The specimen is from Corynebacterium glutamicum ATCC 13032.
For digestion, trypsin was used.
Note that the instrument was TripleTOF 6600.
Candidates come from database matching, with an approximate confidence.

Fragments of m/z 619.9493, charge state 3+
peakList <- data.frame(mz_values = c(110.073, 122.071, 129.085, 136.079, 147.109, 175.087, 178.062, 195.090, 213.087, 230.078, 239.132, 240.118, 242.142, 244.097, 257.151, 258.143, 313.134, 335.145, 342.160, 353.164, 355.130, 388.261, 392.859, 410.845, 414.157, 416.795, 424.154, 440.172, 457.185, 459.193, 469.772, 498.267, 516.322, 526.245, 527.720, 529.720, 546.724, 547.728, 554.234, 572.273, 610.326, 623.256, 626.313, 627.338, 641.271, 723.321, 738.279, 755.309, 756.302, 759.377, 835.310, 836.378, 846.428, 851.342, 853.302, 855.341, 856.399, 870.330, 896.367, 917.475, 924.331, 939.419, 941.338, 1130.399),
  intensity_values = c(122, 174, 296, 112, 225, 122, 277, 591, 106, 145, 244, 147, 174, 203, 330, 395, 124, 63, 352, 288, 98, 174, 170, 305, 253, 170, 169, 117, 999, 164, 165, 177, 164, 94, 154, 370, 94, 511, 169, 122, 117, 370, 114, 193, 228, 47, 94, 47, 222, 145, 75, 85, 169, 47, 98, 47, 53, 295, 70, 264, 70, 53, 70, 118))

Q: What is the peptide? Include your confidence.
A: {"GHFDPSNDAASDQQLQK": "almost certain, 99%"}

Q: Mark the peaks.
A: {"y3": 388.261, "y4": 516.322, "y7": 846.428, "y8": 917.475, "b2": 195.090, "b3": 342.160, "b4": 457.185, "b5": 554.234, "b6": 641.271, "b7": 755.309, "b8": 870.330, "y2-NH3": 258.143, "y5-NH3": 627.338, "b6-H2O": 623.256, "b7-NH3": 738.279, "b8-NH3": 853.302, "b9-NH3": 924.331, "a5": 526.245, "QQLQ internal": 498.267, "immonium H": 110.073}

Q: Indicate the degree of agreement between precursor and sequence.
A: Error in ppm: -1.5 (calculated m/z 619.9502).